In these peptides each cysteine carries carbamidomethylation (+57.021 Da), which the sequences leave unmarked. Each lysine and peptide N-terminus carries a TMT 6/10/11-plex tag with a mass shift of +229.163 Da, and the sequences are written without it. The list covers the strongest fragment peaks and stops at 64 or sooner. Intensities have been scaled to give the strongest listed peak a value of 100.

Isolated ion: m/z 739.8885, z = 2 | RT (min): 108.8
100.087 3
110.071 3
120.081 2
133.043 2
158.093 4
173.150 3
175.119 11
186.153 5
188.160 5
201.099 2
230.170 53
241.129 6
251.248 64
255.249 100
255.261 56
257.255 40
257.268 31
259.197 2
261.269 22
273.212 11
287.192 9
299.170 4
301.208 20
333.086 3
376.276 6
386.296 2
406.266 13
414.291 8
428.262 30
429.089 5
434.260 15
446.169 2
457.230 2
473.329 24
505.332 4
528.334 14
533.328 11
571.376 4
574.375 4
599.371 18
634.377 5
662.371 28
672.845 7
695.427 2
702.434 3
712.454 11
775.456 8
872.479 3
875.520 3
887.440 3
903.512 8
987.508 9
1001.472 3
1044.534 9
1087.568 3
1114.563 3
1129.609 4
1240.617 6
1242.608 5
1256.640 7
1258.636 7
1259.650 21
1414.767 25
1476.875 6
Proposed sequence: ALNALCDGLM(ox)R
Reliability: confident
Modified residues: oxidation on M10 | Chemical formula: C58[13C]4H108N17[15N]O19S2 | Calculated mass: 1477.7584 Da | Mass error: +2.7 ppm | Bond coverage: 9 of 10 | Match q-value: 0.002 | Source protein: Enoyl-CoA hydratase, mitochondrial (A0A3Q2FGB0) | Location: 58-68 | Residues the ladder does not order: L9-M10
Matched peaks: imm C(cam) (133.043); y1-NH3+ (158.093); y1+ (175.119); intact tag (230.170); a1+ (273.212); b1+ (301.208); a2+ (386.296); b2+ (414.291); y4-CH4SO+ (428.262); b3+ (528.334); a4+ (571.376); b4+ (599.371); b5-NH3+ (695.427); b5+ (712.454); b6+ (872.479); y8-CH4SO+ (887.440); b7+ (987.508); b8+ (1044.534); y10-CH4SO+ (1114.563)
Probable second peptide in the scan: GFVEIQTPK (2+, m/z 738.95): y1+ (376.276); b2+ (434.260); y2+ (473.329); b3+ (533.328); y3+ (574.375); b4+ (662.371); y4+ (702.434); b5+ (775.456); b6+ (903.512)

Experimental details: The biological material was derived from Cyprinodon variegatus. Experimental condition: run type: fraction series; material: liver; sex: male; TMT mix: 5 ethinyl estradiol 100 ng/L pools and 5 solvent control (DMSO) pools; time: 7 days exposure. The enzyme used for digestion was trypsin. Data acquired on LTQ Orbitrap Elite.